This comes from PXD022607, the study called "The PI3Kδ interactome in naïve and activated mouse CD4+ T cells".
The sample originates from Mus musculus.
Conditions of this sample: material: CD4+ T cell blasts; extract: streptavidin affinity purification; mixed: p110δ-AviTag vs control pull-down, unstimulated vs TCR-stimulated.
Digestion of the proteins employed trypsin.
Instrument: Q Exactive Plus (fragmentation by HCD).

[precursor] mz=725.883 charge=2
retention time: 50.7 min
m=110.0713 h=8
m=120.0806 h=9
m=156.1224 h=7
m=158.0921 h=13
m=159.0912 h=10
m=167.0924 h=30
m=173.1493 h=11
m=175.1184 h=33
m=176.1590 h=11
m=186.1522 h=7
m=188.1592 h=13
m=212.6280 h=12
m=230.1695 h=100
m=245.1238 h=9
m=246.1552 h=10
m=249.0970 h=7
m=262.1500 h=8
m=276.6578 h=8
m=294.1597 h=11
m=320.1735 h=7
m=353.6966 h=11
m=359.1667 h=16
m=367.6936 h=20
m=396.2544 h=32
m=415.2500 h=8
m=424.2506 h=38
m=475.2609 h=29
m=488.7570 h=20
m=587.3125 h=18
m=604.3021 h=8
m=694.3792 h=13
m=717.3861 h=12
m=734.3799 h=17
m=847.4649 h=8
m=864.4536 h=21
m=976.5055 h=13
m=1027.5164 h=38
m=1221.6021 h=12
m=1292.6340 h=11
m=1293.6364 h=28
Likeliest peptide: [TMT6plex]-H[Carbamidomethyl]YFIEVNSR, 0.90
Modified residues: a TMT 6/10/11-plex tag on the N-terminus and carbamidomethylation on H1
Formula: C63[13C]4H100N17[15N]O18
Matched intensity: 65%
Bonds covered: 7 of 8
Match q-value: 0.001
Precursor neutral mass: 1449.751 Da
Fragment assignments: 230.1695: whole tag, 1027.5164: y8, 424.2506: b1, 175.1184: y1, 396.2544: a1, 475.2609: y4, 864.4536: y7, 488.7570: b5++, 587.3125: b2, 734.3799: b3, 359.1667: y3-NH3, 158.0921: y1-NH3, 976.5055: b5, 717.3861: y6, 245.1238: y2-NH3, 120.0806: immonium F, 262.1500: y2, 604.3021: y5, 110.0713: immonium H, 847.4649: b4